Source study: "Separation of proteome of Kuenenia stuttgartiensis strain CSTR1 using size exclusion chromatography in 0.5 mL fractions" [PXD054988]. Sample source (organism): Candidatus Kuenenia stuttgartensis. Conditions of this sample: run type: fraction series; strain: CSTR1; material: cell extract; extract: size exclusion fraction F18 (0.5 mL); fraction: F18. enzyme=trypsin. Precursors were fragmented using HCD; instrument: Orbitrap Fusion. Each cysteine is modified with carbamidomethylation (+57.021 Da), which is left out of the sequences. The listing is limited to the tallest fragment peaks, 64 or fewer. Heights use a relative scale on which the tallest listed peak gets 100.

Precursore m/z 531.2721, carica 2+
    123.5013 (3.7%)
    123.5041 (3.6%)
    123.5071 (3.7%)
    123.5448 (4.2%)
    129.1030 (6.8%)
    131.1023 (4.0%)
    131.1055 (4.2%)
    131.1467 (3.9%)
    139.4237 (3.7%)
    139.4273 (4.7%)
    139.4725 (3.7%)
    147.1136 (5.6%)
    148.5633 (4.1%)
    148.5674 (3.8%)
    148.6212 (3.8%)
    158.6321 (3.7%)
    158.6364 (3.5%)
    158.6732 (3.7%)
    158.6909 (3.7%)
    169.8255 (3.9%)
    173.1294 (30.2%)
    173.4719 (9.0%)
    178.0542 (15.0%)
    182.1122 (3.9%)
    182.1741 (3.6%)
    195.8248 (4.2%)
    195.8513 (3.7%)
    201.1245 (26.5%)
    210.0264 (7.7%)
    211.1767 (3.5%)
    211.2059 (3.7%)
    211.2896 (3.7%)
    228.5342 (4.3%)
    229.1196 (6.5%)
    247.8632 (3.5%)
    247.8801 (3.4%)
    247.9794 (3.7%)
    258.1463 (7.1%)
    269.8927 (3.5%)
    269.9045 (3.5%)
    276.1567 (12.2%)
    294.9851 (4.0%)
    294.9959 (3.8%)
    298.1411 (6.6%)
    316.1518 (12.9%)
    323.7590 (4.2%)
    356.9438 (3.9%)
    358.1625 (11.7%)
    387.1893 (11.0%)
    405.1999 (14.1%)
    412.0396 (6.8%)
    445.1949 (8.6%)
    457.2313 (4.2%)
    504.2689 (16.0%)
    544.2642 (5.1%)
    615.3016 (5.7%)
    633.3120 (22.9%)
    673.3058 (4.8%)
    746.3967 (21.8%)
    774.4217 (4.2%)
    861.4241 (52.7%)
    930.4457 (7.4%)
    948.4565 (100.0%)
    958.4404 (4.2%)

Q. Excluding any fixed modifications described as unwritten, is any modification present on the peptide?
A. Negative.

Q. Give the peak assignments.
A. 129.1030 = y1-H2O+ | 147.1136 = y1+ | 173.1294 = a2+ | 201.1245 = b2+ | 229.1196 = int DI | 258.1463 = y2-H2O+ | 276.1567 = y2+ | 298.1411 = b3-H2O+ | 316.1518 = b3+ | 358.1625 = int DIE | 387.1893 = y3-H2O+ | 405.1999 = y3+ | 445.1949 = int SDIE | 457.2313 = int DIEV | 504.2689 = y4+ | 615.3016 = y5-H2O+ | 633.3120 = y5+ | 746.3967 = y6+ | 861.4241 = y7+ | 930.4457 = y8-H2O+ | 948.4565 = y8+

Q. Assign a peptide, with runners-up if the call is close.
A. ISDIEVEEK (confident, 99%)

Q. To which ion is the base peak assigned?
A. m/z 948.4565 = y8+; the last 8 residues (SDIEVEEK), charge 1+.

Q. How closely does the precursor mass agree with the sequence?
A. The calculated value is m/z 531.2717, and the resulting error is +0.8 ppm.

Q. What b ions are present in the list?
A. b2 and b3.

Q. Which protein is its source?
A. Exonuclease SbcC (KsCSTR_07100, Q1PZM2, Kuenenia stuttgartiensis), residues 182 to 190.